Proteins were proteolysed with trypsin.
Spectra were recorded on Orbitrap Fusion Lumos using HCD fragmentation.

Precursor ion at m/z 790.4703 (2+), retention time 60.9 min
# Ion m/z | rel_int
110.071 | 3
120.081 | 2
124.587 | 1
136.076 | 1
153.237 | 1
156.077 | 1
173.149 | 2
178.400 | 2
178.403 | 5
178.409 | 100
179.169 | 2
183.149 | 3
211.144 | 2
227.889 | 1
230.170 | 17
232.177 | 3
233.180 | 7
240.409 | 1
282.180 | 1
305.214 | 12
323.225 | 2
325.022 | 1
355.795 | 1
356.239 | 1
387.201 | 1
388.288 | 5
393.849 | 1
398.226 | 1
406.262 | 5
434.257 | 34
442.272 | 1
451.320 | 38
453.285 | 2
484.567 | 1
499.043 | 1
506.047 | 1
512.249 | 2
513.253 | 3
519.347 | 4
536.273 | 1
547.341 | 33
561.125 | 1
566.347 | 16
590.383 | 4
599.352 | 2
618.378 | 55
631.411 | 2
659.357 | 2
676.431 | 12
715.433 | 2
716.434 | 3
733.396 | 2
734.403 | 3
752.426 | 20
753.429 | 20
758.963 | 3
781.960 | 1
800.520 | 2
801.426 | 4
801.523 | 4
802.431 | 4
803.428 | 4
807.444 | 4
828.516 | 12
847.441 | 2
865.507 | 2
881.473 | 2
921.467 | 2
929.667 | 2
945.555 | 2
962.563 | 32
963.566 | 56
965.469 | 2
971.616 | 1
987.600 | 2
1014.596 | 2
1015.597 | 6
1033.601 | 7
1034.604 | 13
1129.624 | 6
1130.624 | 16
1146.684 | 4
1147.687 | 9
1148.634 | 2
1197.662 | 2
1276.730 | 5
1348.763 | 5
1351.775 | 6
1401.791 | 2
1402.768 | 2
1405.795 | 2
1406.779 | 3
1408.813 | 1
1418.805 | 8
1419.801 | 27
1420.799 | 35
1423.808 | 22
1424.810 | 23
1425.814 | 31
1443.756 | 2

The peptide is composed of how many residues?
Residue count: 8.

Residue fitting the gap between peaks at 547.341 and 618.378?
A gap of 71.037 fits alanine (A), residue mass 71.037.

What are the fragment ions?
282.180 = internal LAP; 305.214 = intact tag; 406.262 = a1; 434.257 = b1; 451.320 = y1; 512.249 = internal PIWD; 519.347 = a2; 547.341 = b2; 566.347 = y2; 590.383 = a3; 618.378 = b3; 715.433 = b4; 752.426 = y3; 781.960 = prec-NH3++; 800.520 = a5; 828.516 = b5; 865.507 = y4; 962.563 = y5; 1014.596 = b6; 1015.597 = y6-H2O; 1033.601 = y6; 1129.624 = b7; 1146.684 = y7

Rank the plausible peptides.
[TMTpro]-Q[Deamidated]LAPIWDK[TMTpro] [almost certain, 99%]